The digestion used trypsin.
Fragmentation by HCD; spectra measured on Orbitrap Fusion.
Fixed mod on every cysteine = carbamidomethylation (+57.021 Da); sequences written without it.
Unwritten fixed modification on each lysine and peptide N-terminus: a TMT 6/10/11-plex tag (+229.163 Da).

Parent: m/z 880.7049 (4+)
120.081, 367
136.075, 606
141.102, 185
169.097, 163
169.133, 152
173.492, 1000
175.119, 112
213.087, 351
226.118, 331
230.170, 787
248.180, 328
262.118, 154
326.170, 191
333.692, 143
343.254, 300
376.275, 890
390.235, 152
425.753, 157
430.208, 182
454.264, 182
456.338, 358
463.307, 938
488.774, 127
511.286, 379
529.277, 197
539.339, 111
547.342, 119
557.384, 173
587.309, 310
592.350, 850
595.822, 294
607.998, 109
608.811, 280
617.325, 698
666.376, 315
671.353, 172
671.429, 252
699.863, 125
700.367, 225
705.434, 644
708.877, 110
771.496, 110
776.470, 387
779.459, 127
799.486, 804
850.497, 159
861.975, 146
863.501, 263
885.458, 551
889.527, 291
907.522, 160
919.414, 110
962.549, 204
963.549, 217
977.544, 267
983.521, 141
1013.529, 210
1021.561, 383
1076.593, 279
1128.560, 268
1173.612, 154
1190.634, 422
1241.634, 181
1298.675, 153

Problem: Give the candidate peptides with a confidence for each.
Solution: IITNQYNNPAGLYSSENISSFNSALESK (confident, 99%)

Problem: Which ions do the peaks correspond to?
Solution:
120.081 immonium F
136.075 immonium Y
141.102 int(PA-28)
169.097 int(PA)
226.118 int(PAG)
230.170 intact tag
262.118 int(FN)
343.254 b1
376.275 y1
456.338 b2
463.307 y2
557.384 b3
592.350 y3
671.429 b4
705.434 y4
771.496 a5
776.470 y5
799.486 b5
863.501 y6
962.549 b6
963.549 b6 M+1
977.544 y7
1076.593 b7
1173.612 b8-17
1190.634 b8
1298.675 y10

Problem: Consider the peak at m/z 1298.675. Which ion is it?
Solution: That peak, m/z 1298.675, is y10: the last 10 residues (SSFNSALESK), charge 1+.

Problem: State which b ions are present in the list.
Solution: b1, b2, b3, b4, b5, b6, b7 and b8.

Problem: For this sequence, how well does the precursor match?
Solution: Error in ppm: -0.8 (calculated m/z 880.7056).